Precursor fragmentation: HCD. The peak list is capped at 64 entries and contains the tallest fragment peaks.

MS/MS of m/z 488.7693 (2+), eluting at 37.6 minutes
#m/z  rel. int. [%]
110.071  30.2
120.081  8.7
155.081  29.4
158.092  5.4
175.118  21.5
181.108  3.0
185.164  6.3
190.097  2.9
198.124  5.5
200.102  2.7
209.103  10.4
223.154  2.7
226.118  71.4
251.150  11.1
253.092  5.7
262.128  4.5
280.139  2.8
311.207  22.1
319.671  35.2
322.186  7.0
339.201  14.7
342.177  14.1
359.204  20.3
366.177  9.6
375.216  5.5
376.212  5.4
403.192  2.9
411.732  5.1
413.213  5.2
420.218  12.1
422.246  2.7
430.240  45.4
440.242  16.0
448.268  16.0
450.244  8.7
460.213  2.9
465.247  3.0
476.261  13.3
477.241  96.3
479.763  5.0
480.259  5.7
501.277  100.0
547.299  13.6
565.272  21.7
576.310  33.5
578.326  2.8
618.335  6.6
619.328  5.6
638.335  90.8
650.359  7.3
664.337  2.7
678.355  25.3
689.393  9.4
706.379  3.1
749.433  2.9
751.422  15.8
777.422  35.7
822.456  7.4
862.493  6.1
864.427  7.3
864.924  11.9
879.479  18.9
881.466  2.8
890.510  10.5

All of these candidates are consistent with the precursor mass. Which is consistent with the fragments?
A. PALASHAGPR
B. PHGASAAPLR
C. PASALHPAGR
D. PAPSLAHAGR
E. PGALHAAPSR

The answer is E. The number of matched b and y ions is 3 for A, 3 for B, 3 for C, 3 for D and 18 for E.

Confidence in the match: high
Ion assignments:
  110.071 H immonium
  155.081 b2
  158.092 y1-17
  175.118 y1
  181.108 int HA-28
  198.124 a3
  209.103 int HA
  223.154 int LH-28
  226.118 b3
  251.150 int LH
  280.139 int HAA
  311.207 a4
  319.671 y6^2+
  322.186 int ALH
  339.201 b4
  342.177 y3-17
  359.204 y3
  376.212 y7^2+
  411.732 y8^2+
  413.213 y4-17
  430.240 y4
  440.242 y9^2+
  448.268 a5
  476.261 b5
  479.763 precursor-18^2+
  480.259 precursor-17^2+
  501.277 y5
  547.299 b6
  618.335 b7
  638.335 y6
  751.422 y7
  822.456 y8
  879.479 y9